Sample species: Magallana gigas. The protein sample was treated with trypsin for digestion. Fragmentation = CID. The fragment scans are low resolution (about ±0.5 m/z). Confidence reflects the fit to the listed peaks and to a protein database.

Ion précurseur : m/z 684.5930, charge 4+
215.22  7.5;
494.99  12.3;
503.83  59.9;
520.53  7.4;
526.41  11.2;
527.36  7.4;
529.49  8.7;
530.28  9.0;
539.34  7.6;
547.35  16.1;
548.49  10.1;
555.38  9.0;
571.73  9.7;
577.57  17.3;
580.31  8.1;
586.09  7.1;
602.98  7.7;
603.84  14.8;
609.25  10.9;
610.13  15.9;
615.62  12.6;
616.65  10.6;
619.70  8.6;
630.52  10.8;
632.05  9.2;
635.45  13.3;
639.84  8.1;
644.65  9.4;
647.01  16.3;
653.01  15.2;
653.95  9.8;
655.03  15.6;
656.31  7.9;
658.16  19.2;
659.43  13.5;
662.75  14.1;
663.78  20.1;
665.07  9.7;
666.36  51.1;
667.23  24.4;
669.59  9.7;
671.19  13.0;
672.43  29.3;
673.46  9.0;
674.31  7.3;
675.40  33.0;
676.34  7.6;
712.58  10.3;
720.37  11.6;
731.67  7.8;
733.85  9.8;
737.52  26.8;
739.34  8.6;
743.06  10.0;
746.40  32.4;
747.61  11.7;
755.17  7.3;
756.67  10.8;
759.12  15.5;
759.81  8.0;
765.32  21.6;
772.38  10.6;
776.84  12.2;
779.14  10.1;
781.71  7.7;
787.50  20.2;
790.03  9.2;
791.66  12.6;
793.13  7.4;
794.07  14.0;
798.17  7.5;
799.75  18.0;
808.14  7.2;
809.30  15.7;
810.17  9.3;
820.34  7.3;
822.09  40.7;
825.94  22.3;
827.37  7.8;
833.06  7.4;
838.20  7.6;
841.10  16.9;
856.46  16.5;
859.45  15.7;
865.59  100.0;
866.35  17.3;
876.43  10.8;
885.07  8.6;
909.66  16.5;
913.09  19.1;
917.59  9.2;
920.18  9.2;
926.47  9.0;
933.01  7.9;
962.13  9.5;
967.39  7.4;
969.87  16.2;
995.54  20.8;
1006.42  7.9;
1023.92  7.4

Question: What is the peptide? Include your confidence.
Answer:
1) IEDPSQHYHVPLLLSPYGYSTYR: secure, 99%

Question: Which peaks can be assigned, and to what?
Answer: a_2 (215.22) | y_8 2+ (503.83) | y_4 (526.41) | y_6 (746.40) | y_13 2+ or b_13 2+ (765.32) | b_14 2+ (822.09) | b_15 2+ (865.59) | b_17 2+ (995.54) | y_8 (1006.42) | b_18 2+ (1023.92)